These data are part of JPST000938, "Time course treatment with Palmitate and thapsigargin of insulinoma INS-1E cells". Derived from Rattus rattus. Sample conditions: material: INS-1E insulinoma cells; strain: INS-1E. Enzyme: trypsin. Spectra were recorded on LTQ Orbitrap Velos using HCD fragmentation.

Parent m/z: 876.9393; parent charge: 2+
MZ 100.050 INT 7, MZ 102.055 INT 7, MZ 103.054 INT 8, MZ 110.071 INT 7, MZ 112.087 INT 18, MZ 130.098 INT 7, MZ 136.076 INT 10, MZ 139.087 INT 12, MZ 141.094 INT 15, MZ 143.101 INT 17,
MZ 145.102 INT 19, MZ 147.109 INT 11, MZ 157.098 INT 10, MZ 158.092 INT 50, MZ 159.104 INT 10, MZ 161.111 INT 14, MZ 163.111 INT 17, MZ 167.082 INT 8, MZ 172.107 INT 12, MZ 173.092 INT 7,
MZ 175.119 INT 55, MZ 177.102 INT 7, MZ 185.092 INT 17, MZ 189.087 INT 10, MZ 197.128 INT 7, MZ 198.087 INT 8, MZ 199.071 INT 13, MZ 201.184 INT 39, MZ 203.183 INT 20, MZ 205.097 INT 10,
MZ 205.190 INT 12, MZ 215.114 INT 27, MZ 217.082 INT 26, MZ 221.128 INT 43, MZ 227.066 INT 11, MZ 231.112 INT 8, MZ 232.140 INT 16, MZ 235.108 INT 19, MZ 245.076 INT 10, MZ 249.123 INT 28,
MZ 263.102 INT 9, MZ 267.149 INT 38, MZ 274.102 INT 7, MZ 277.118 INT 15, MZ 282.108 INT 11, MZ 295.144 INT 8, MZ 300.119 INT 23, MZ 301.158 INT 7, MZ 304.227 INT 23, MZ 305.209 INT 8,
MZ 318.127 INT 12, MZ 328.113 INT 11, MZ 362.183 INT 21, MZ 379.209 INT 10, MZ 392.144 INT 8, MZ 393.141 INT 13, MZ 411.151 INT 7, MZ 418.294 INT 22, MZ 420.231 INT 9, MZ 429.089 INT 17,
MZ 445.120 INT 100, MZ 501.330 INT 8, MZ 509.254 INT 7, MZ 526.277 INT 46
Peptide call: [iTRAQ8plex]-LTFEDTTDFFGR
Conf.: 90%
Calculated mass: 1751.8673 Da
Precursor error: -1.9 ppm
Cleavages seen: 5 of 11
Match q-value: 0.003
Order taken from the database: T2-D8
Labelled peaks: 175.119 y1+ | 232.140 y2+ | 379.209 y3+ | 526.277 y4+ | 418.294 b1+ | 158.092 y1-NH3+ | 215.114 y2-NH3+ | 362.183 y3-NH3+ | 509.254 y4-NH3+ | 501.330 b2-H2O+ | 300.119 internal-DTT-H2O | 318.127 internal-DTT | 392.144 internal-FED | 102.055 E immonium | 112.087 R-NH3 immonium | 305.209 whole tag